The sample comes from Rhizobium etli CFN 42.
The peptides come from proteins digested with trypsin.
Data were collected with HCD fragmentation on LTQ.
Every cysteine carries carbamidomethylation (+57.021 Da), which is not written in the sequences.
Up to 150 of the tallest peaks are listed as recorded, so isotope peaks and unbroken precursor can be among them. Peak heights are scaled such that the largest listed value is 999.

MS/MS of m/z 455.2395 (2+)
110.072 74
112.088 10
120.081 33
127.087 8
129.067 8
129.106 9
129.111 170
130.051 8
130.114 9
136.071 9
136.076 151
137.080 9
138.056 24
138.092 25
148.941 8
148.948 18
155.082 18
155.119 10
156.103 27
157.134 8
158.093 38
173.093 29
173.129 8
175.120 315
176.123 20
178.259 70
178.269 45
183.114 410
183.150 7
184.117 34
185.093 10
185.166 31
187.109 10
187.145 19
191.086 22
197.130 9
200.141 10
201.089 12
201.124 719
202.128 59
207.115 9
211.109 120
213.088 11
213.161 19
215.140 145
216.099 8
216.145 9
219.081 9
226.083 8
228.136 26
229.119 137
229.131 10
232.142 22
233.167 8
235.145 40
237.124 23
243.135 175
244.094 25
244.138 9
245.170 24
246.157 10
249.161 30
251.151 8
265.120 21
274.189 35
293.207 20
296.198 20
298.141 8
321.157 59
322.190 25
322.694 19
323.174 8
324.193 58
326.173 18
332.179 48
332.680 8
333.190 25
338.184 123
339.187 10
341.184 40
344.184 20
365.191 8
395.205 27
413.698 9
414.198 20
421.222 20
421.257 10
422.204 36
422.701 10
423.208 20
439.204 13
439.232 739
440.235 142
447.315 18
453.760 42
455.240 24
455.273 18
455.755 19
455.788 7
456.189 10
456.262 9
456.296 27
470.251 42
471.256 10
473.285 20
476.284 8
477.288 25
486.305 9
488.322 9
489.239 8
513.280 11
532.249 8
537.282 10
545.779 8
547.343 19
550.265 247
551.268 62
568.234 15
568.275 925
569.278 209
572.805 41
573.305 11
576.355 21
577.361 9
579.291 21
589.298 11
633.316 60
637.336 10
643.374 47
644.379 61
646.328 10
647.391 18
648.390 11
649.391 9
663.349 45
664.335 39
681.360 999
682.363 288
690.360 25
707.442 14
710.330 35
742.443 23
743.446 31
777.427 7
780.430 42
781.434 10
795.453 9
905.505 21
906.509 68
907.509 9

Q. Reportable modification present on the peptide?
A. No, nothing to report.

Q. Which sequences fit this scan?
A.
1. EVLETYR | 99%

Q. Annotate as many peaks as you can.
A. 175.12 = y1, 338.18 = y2, 439.23 = y3, 568.28 = y4, 681.36 = y5, 341.18 = y5 2+, 780.43 = y6, 229.12 = b2, 158.09 = y1-NH3, 321.16 = y2-NH3, 421.22 = y3-H2O, 422.20 = y3-NH3, 550.27 = y4-H2O, 663.35 = y5-H2O, 664.34 = y5-NH3, 332.18 = y5-H2O 2+, 211.11 = b2-H2O, 324.19 = b3-H2O, 201.12 = a2, 455.24 = parent 2+, 185.17 = int VL-CO, 213.16 = int VL, 215.14 = int LE-CO, 237.12 = int TY-CO, 243.14 = int LE, 265.12 = int TY, 326.17 = int LET-H2O, 344.18 = int LET, 112.09 = immonium R-NH3, 136.08 = immonium Y, 137.08 = immonium Y 13C, 176.12 = y1 13C, 202.13 = a2 13C, 216.15 = int LE-CO 13C, 244.14 = int LE 13C, 332.68 = y5-H2O 2+ 13C, 339.19 = y2 13C, 423.21 = y3-NH3 13C, 440.24 = y3 13C, 551.27 = y4-H2O 13C, 569.28 = y4 13C, 682.36 = y5 13C, 781.43 = y6 13C

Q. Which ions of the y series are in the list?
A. y1, y2, y3, y4, y5 and y6.

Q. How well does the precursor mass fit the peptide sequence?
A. The expected m/z is 455.2374, making the error +4.5 ppm.

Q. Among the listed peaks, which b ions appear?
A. b2.